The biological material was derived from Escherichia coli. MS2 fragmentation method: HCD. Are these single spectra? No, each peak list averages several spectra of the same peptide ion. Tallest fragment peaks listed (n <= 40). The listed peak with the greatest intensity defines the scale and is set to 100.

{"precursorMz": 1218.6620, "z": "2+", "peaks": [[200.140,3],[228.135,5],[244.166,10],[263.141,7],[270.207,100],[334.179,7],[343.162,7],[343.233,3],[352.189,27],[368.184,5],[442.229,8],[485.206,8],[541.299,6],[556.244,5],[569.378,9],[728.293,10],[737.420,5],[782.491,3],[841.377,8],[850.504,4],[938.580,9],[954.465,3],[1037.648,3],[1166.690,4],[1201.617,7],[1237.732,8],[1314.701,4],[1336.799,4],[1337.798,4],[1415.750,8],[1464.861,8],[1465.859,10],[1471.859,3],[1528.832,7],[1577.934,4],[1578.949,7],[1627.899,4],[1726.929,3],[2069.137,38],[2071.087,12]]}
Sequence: C[+57.0215]DLIADGIIGAVAEVGVN[+0.9840]VPVVVR
Confidence: 60%
Matched peaks: {"y5": 569.378, "y13": 1337.798, "y15": 1465.859, "y16": 1578.949}